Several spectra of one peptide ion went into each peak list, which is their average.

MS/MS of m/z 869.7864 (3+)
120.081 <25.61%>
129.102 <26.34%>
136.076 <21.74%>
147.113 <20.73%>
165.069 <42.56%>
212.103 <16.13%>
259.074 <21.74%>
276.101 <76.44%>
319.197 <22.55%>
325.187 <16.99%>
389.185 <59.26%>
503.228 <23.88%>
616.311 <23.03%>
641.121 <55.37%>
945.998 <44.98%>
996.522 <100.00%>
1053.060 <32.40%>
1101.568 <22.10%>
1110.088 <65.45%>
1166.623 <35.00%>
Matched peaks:
m/z 147.113: y1
m/z 319.197: y3
m/z 945.998: y17^2
m/z 996.522: y18^2
m/z 1053.060: y19^2
m/z 1110.088: y20^2
m/z 1166.623: y21^2
m/z 276.101: b2
m/z 389.185: b3
m/z 503.228: b4
m/z 616.311: b5
m/z 129.102: y1-H2O
m/z 212.103: b2-CH4SO
m/z 259.074: b2-NH3
m/z 325.187: b3-CH4SO
m/z 120.081: F immonium
Best hit: M[Oxidation]QLNITGNNVEITEALREFVTAK [90%]
Modifications: oxidation on M1; Monoisotopic mass: 2606.3374 Da; Explained intensity: 81%; Protein match: Ribosome hibernation promoting factor (hpf, P0AFX0); Location: 1-23; Residues whose order the peaks leave open: M1-Q2, G7-V20, T21-A22

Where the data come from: Sample: Escherichia coli. Fragmentation: HCD.